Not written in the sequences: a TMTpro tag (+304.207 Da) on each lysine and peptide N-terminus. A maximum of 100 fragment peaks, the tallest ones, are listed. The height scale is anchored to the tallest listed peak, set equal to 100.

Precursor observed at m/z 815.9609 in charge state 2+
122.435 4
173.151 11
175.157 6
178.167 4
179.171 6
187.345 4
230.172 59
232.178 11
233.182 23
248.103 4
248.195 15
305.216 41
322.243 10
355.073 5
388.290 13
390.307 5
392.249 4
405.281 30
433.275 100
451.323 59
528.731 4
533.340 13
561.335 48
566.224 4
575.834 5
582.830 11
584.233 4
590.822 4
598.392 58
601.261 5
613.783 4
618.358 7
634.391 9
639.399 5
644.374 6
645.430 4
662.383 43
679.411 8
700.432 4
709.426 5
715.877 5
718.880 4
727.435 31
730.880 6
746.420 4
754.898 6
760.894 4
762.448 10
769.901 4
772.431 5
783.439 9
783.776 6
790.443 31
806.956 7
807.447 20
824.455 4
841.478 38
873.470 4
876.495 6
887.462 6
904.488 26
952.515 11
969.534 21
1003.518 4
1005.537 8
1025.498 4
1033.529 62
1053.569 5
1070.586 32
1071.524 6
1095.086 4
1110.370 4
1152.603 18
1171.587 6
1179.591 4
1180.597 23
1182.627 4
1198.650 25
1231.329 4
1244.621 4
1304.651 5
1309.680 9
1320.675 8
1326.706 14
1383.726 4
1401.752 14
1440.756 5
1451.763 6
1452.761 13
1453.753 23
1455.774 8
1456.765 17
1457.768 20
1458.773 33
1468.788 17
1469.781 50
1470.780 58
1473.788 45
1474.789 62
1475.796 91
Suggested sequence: QQTQNEFK
Probability correct: 0.99
Other possibilities: none found
Modified residues: only the fixed ones
Formula: C59[13C]14H117N15[15N]4O22
Monoisotopic mass: 1629.8972 Da
Mass error: +6.2 ppm
Bonds covered: 7 of 7
Protein: Selenocysteine insertion sequence-binding protein 2 (Secisbp2, Q3U1C4)
Residues: 431-438
Neutral mass: 1629.907 Da
What each peak is: 305.216 [whole tag]; 405.281 [a1]; 433.275 [b1]; 451.323 [y1]; 533.340 [a2]; 561.335 [b2]; 590.822 [y7-H2O++]; 598.392 [y2]; 634.391 [a3]; 644.374 [b3-H2O]; 662.383 [b3]; 709.426 [y3-H2O]; 727.435 [y3]; 762.448 [a4]; 772.431 [b4-H2O]; 790.443 [b4]; 806.956 [prec-H2O++]; 807.447 [prec-NH3++]; 824.455 [y4-NH3]; 841.478 [y4]; 876.495 [a5]; 887.462 [b5-NH3]; 904.488 [b5]; 952.515 [y5-NH3]; 969.534 [y5]; 1005.537 [a6]; 1033.529 [b6]; 1053.569 [y6-NH3]; 1070.586 [y6]; 1152.603 [a7]; 1180.597 [b7]; 1198.650 [y7]

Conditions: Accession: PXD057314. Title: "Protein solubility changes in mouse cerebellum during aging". The biological source of the sample is Mus musculus. The study examines how protein solubility in mouse cerebellum changes with age, profiling soluble and insoluble (insolubilome) tissue fractions. Samples were pooled in one 18-plex TMT set, and each run is one basic pH reverse phase fraction of that pooled mix. Sample conditions: run type: fraction series; material: cerebellum; fraction: 64. The protease here was trypsin. MS2 spectra: HCD, acquired on Orbitrap Exploris 480.